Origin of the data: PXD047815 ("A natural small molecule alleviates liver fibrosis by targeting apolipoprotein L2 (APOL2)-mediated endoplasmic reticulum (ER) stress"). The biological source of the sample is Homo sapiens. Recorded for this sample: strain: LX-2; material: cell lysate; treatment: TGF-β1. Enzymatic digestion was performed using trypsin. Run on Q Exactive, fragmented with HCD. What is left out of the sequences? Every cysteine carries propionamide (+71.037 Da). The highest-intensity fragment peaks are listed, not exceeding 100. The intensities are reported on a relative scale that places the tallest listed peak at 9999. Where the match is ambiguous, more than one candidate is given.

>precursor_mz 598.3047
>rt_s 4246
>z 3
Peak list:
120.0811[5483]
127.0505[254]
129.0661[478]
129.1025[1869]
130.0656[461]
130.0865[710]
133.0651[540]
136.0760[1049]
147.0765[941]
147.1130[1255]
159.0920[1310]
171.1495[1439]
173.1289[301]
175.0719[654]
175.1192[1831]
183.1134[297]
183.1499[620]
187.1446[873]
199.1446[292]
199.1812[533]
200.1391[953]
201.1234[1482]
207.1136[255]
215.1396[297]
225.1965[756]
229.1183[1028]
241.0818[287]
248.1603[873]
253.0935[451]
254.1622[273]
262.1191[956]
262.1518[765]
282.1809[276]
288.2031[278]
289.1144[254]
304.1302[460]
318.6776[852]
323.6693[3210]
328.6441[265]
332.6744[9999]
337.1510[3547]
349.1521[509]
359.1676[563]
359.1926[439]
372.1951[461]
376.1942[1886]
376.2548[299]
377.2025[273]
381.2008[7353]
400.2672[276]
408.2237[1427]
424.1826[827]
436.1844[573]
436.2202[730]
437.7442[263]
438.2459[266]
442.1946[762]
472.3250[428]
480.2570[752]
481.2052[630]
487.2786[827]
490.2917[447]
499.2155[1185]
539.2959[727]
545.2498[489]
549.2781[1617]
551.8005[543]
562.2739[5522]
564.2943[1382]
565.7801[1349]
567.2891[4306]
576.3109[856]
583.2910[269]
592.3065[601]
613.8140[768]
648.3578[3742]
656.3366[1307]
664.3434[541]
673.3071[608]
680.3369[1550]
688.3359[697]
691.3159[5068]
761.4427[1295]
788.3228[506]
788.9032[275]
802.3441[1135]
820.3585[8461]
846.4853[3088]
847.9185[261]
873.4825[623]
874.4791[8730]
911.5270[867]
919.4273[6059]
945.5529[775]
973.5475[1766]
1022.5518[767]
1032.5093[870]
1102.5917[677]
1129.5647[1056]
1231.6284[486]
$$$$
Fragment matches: 175.1192 is y1+, 262.1518 is y2+, 376.1942 is y3+, 562.2739 is y4+, 691.3159 is y5+, 820.3585 is y6+, 919.4273 is y7+, 1032.5093 is y8+, 1129.5647 is y9+, 613.8140 is y10++, 254.1622 is b2+, 480.2570 is b4+, 567.2891 is b5+, 664.3434 is b6+, 332.6744 is b6++, 381.2008 is b7++, 874.4791 is b8+, 437.7442 is b8++, 973.5475 is b9+, 487.2786 is b9++, 1102.5917 is b10+, 551.8005 is b10++, 1231.6284 is b11+, 359.1676 is y3-NH3+, 545.2498 is y4-NH3+, 673.3071 is y5-H2O+, 802.3441 is y6-H2O+, 549.2781 is b5-H2O+, 323.6693 is b6-H2O++, 372.1951 is b7-H2O++, 539.2959 is a5+, 846.4853 is a8+, 945.5529 is a9+, 592.3065 is prec-H2O+++, 201.1234 is VE-CO internal, 229.1183 is VE internal, 159.0920 is imm W, 438.2459 is b8++ 13C
Putative peptide: RPPESPPIVEEWNSR [99%]
Mods: none; Formula: C79H121N23O25; Calculated monoisotopic mass: 1791.8904 Da; Precursor error: +1.0 ppm; Intensity explained: 62%; Bonds covered: 12 of 14; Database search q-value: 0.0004